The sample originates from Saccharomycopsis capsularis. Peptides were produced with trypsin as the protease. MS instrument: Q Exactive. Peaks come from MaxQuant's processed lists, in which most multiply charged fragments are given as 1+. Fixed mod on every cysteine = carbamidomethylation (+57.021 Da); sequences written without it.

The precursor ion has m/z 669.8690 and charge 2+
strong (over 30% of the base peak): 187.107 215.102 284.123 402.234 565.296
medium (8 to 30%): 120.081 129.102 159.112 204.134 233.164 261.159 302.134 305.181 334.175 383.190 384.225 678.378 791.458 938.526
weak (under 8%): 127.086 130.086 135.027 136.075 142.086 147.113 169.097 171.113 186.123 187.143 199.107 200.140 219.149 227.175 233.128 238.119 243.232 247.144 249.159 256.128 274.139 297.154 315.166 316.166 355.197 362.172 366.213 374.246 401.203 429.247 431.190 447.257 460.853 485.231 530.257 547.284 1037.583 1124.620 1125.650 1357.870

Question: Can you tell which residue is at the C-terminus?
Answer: Lysine (K)

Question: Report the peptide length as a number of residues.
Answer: Number of residues: 12.

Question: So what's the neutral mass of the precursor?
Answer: In daltons, 1337.723, from (m/z − 1.00728) × 2.

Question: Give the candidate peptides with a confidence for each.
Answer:
  DVSVFILYPTGK (prob. 99%)

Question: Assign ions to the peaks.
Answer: 147.113 y1 +K, 204.134 y2 +G, 305.181 y3 +T, 402.234 y4 +P, 565.296 y5 +Y, 678.378 y6 +L, 791.458 y7 +I, 938.526 y8 +F, 1124.620 y10 +SV, 215.102 b2 +DV, 302.134 b3 +S, 401.203 b4 +V, 129.102 y1-H2O, 130.086 y1-NH3, 186.123 y2-H2O, 384.225 y4-H2O, 547.284 y5-H2O, 284.123 b3-H2O, 383.190 b4-H2O, 530.257 b5-H2O, 187.107 a2, 274.139 a3, 171.113 int PT-CO, 199.107 int PT, 219.149 int VF-CO, 227.175 int IL, 233.164 int FI-CO, 238.119 int PTG-H2O, 247.144 int VF, 256.128 int PTG, 261.159 int FI, 316.166 int SVF-H2O, 334.175 int SVF, 362.172 int YPT, 374.246 int FIL, 447.257 int SVFI, 120.081 imm F, 136.075 imm Y